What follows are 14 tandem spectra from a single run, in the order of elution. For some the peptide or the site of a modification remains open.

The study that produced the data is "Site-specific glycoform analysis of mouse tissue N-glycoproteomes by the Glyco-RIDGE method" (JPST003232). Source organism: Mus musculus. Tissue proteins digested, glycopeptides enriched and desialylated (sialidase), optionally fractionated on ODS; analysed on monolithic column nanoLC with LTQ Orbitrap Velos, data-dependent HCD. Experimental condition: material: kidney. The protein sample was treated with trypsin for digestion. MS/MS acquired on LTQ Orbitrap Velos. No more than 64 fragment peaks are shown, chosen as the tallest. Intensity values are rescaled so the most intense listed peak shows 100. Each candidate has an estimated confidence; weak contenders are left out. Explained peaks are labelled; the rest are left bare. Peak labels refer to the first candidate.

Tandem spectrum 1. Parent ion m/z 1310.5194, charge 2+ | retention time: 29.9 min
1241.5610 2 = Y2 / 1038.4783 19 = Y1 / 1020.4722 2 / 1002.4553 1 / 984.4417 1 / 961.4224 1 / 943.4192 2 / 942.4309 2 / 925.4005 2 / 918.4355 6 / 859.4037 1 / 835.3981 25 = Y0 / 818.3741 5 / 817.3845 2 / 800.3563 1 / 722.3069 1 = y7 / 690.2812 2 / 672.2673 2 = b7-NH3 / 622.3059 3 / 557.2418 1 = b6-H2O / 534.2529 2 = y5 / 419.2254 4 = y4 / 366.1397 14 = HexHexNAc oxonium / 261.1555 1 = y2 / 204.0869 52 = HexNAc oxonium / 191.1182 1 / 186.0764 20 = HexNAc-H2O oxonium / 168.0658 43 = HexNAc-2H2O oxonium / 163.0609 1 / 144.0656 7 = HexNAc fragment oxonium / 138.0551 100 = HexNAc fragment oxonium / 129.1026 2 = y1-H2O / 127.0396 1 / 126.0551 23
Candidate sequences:
#1 IGMDGTN(+1784.63)K [90%]
Modifications: an N-glycan of composition HexNAc4Hex6 on N7
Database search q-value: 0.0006
Species: Mus musculus
Order not shown by the fragments: G2-M3, G5-T6, N7-K8

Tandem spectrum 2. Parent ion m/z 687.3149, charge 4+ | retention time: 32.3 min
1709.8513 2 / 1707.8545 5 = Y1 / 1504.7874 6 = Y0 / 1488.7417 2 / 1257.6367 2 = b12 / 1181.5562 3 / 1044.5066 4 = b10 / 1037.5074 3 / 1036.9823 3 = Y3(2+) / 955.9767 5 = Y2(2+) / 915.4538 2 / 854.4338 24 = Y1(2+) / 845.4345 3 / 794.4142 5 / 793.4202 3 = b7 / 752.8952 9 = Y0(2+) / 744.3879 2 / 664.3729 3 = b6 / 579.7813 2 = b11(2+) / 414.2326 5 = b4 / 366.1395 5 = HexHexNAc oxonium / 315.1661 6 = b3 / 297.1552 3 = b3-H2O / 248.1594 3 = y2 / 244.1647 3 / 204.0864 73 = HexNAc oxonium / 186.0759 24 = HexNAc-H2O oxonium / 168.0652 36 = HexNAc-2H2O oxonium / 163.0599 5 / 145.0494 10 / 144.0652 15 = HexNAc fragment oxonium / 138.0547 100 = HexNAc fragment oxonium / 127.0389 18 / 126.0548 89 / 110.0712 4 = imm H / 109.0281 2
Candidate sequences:
#1 VSQVLHEGGHNVTK carrying about 1241 Da of N-glycan of unsettled composition [90%]

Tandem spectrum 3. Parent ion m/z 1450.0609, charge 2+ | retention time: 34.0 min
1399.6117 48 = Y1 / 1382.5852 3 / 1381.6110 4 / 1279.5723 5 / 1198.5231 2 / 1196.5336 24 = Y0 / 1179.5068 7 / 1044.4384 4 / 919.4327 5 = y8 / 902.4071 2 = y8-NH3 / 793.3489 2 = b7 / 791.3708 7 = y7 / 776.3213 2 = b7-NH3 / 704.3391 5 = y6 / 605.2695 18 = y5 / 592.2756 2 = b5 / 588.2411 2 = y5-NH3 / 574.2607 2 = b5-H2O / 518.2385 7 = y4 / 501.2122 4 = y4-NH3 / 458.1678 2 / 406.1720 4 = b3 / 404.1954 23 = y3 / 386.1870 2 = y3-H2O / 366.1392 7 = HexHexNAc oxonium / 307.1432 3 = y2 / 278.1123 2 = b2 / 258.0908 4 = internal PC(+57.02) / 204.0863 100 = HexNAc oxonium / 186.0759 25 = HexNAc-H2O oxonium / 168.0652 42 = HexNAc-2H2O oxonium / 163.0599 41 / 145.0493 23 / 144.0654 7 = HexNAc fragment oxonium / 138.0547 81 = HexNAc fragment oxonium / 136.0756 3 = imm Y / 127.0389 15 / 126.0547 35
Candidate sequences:
#1 YN(+1702.58)QSVSNPC(+57.02)K [90%]
Modifications: an N-glycan of composition HexNAc2Hex8 on N2 and carbamidomethylation on C9
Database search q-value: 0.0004
Species: Mus musculus
Order not shown by the fragments: Y1-N2, C9-K10

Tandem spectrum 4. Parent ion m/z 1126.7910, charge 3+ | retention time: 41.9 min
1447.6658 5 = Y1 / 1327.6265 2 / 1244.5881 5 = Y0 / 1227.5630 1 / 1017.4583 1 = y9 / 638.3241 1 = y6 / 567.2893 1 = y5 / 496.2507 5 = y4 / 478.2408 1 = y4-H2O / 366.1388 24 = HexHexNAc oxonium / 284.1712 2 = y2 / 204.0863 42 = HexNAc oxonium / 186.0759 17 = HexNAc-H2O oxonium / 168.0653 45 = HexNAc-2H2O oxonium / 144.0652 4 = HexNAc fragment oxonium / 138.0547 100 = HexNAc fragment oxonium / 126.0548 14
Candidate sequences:
#1 NLSYEAAPDHK plus an N-glycan near 2134 Da; its composition is open [90%]

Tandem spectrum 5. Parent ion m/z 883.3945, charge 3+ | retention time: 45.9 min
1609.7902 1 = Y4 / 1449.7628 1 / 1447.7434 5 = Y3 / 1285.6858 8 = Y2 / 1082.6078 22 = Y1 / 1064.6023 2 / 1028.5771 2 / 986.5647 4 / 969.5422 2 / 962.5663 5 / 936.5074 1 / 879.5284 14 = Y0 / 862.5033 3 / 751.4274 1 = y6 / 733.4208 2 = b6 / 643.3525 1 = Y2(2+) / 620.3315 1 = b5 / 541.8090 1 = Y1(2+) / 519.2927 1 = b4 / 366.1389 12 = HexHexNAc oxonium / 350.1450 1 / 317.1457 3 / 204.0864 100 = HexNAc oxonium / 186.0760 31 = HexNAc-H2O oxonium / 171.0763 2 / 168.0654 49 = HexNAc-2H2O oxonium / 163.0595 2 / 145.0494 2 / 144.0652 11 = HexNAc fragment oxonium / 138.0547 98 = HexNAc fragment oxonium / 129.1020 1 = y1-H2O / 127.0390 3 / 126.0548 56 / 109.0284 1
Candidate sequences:
#1 KLNYTLK plus an N-glycan near 1769 Da; its composition is open [90%]

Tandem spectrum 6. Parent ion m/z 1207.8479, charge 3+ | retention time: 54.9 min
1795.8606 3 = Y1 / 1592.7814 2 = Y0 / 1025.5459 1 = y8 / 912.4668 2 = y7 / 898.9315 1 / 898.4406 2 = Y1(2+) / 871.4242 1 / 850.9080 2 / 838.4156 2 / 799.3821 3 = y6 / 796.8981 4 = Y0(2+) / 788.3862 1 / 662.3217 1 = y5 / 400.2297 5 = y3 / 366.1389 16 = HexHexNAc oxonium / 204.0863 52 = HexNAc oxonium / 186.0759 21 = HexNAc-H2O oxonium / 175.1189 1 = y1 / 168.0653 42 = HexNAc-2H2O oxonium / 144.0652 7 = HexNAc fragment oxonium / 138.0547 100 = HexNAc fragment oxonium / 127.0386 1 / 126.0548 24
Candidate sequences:
#1 N(+2028.74)STQHIIHFDQPR [90%]
Modifications: an N-glycan of composition HexNAc6Hex5 on N1
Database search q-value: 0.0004
Species: Mus musculus
Order not shown by the fragments: N1-H5, F9-D10, Q11-P12

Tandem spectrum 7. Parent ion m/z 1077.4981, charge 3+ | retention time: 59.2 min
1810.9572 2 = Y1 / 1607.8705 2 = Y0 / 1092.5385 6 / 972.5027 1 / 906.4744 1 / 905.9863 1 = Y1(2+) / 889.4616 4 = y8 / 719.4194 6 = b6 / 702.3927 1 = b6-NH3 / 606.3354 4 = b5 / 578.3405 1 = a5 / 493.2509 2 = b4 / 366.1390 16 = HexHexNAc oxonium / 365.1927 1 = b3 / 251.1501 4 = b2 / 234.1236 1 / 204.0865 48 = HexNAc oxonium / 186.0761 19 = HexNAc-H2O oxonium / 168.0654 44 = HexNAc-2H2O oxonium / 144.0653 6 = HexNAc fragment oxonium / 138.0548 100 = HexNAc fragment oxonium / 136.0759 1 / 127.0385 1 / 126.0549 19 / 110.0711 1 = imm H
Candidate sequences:
#1 LHNQLLPNTTTVEK, glycosylated (about 1623 Da of glycan, composition uncertain) [90%]

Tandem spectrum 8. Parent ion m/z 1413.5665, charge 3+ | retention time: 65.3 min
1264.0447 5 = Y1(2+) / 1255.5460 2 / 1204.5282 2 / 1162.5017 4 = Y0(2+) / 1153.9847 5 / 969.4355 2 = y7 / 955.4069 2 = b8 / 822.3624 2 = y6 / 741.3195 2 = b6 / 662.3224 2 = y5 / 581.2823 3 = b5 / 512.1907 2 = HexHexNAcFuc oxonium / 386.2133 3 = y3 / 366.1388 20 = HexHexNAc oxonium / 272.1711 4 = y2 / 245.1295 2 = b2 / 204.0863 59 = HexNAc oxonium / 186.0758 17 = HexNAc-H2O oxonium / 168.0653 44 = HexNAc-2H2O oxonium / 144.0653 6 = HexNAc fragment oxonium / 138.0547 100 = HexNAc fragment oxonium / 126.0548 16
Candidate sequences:
#1 MLAQHC(+57.02)VDANNTFC(+57.02)FENPR carrying about 1915 Da of N-glycan of unsettled composition [90%]

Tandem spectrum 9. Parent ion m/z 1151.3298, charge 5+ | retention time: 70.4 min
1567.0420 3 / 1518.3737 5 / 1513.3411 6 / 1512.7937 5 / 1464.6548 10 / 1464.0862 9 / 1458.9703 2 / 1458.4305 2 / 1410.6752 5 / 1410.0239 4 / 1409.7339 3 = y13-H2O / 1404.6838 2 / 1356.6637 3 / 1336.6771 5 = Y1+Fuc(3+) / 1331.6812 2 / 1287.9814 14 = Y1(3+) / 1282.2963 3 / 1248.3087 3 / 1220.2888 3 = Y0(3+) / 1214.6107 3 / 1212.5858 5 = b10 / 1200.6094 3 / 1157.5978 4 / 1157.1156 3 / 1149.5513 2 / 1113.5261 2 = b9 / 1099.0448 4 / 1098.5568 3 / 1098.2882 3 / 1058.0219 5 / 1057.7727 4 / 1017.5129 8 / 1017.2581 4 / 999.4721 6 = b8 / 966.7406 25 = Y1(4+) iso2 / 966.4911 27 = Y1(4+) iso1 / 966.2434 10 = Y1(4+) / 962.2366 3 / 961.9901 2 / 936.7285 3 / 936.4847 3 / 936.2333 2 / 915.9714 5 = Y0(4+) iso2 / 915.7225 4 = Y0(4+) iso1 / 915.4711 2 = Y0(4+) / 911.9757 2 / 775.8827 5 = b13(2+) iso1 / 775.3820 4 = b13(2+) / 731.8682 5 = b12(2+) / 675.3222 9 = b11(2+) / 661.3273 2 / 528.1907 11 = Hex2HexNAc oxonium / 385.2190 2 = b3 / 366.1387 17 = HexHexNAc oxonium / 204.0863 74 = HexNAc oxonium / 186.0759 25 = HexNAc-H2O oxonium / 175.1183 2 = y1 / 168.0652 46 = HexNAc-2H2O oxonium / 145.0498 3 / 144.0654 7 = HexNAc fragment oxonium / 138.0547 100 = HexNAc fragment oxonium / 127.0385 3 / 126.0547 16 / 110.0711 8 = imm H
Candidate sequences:
#1 IRDQELEDNVHISPN(+2092.75)GSIITIVGTRPSNHGAYR picked at isotope +1 [90%]
Modifications: an N-glycan of composition HexNAc4Hex7Fuc1 on N15
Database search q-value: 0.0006
Species: Mus musculus
Order not shown by the fragments: I1-D3, Q4-D8, P14-Y32

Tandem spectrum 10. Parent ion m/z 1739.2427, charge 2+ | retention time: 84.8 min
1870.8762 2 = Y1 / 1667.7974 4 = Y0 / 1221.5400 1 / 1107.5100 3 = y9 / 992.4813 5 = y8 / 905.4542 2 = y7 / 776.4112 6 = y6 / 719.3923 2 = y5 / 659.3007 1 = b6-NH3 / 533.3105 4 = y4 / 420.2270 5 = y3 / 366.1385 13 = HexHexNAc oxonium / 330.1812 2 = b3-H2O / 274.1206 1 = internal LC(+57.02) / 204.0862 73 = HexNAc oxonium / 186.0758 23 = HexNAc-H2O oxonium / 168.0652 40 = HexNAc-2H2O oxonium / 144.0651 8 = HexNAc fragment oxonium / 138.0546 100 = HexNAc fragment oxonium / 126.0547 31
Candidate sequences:
#1 FSLVNDSEGWLC(+57.02)IK with an N-glycan of about 1810 Da, composition not settled [90%]

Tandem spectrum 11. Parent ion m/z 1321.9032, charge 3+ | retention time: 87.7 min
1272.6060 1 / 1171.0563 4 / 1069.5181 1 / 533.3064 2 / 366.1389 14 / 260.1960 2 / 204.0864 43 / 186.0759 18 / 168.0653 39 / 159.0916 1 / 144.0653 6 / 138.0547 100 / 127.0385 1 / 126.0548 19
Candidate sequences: unassigned

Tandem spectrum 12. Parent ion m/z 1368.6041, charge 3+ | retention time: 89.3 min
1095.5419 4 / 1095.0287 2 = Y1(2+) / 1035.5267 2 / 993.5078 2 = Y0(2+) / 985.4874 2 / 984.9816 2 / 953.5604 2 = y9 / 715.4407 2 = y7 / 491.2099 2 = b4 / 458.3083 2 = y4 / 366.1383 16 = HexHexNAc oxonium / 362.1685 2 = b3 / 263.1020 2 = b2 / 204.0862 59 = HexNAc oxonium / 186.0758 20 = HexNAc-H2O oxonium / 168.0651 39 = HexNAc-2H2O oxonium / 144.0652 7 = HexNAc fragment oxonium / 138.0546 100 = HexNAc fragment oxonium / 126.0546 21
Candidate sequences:
#1 DFVEIWENHTSGILLGR carrying about 2118 Da of N-glycan of unsettled composition [90%]

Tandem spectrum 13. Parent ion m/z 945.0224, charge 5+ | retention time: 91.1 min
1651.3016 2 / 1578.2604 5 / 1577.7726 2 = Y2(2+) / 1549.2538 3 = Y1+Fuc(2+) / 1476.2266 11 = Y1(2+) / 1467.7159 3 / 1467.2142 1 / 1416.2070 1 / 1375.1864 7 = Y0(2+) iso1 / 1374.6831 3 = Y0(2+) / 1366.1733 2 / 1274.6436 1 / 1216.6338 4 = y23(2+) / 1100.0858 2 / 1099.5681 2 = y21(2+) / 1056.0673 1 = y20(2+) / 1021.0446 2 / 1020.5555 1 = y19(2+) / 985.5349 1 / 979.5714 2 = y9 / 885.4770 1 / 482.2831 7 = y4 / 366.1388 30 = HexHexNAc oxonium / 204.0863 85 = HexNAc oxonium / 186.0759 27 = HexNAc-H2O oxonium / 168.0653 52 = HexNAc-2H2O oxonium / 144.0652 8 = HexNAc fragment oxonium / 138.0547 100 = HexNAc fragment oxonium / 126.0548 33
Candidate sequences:
#1 SN(+1971.72)DSFSAASIIFSNGRDLLVGDLHGR picked at isotope +1 [90%]
Modifications: an N-glycan of composition HexNAc5Hex5Fuc1 on N2
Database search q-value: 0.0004
Species: Mus musculus
Order not shown by the fragments: S1-D3, S4-F5, A8-D17, L18-D22, L23-R26

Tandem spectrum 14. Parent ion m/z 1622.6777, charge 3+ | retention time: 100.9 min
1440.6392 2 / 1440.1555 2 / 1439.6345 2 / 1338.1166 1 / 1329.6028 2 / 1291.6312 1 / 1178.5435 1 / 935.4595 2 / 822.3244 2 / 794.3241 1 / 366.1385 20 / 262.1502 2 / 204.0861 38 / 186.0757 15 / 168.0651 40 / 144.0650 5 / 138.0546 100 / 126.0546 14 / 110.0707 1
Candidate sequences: none found